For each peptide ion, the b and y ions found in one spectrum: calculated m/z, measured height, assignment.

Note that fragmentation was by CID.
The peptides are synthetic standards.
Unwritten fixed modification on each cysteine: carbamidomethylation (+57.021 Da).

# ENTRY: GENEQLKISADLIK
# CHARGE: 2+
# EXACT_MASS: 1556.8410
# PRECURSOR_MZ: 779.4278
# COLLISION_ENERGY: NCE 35
[260.197, 10] "y2"
[301.114, 4] "b3"
[373.281, 29] "y3"
[380.234, 1] "y7^2+"
[400.201, 1] "b7^2+"
[430.157, 8] "b4"
[444.282, 1] "y8^2+"
[488.308, 10] "y4"
[500.259, 9] "b9^2+"
[558.215, 7] "b5"
[559.345, 16] "y5"
[564.853, 7] "y10^2+"
[593.291, 20] "b11^2+"
[629.374, 13] "y11^2+"
[646.377, 76] "y6"
[649.833, 14] "b12^2+"
[671.299, 24] "b6"
[686.396, 100] "y12^2+"
[706.375, 5] "b13^2+"
[750.917, 6] "y13^2+"
[759.461, 74] "y7"
[799.394, 8] "b7"
[887.556, 73] "y8"
[912.479, 55] "b8"
[999.511, 14] "b9"
[1000.640, 56] "y9"
[1070.548, 8] "b10"
[1128.699, 17] "y10"
[1185.575, 58] "b11"
[1257.741, 4] "y11"
[1298.659, 34] "b12"
[1371.784, 2] "y12"
[1411.743, 32] "b13"
$$$$

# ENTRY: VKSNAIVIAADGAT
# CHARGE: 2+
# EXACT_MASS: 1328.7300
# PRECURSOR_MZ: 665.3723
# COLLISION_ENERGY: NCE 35
[191.103, 1] "y2"
[228.171, 2] "b2"
[248.124, 1] "y3"
[315.203, 7] "b3"
[363.151, 5] "y4"
[413.263, 2] "b8^2+"
[429.246, 3] "b4"
[434.188, 9] "y5"
[448.782, 1] "b9^2+"
[484.300, 2] "b10^2+"
[500.283, 13] "b5"
[505.225, 45] "y6"
[541.814, 4] "b11^2+"
[570.325, 18] "b12^2+"
[605.843, 50] "b13^2+"
[613.367, 54] "b6"
[618.309, 46] "y7"
[712.435, 58] "b7"
[717.378, 29] "y8"
[825.519, 100] "b8"
[830.462, 6] "y9"
[896.556, 31] "b9"
[901.499, 2] "y10"
[967.594, 23] "b10"
[1015.542, 1] "y11"
[1082.620, 15] "b11"
[1102.574, 4] "y12"
[1139.642, 5] "b12"
[1210.679, 4] "b13"
[1230.669, 1] "y13"
$$$$

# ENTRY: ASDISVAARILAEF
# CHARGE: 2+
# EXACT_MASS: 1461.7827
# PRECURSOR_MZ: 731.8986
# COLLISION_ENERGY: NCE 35
[274.103, 1] "b3"
[295.129, 8] "y2"
[366.166, 29] "y3"
[387.187, 2] "b4"
[410.240, 9] "y7^2+"
[436.235, 2] "b9^2+"
[474.219, 2] "b5"
[479.250, 8] "y4"
[492.777, 4] "b10^2+"
[495.293, 1] "y9^2+"
[549.319, 15] "b11^2+"
[573.288, 4] "b6"
[584.838, 10] "b12^2+"
[592.334, 16] "y5"
[644.325, 4] "b7"
[649.359, 71] "b13^2+"
[696.380, 4] "y13^2+"
[715.362, 8] "b8"
[748.435, 8] "y6"
[819.472, 10] "y7"
[871.463, 11] "b9"
[890.509, 14] "y8"
[984.547, 18] "b10"
[989.578, 3] "y9"
[1076.610, 7] "y10"
[1097.631, 100] "b11"
[1168.668, 36] "b12"
[1189.694, 1] "y11"
[1297.711, 1] "b13"
[1304.721, 1] "y12"
$$$$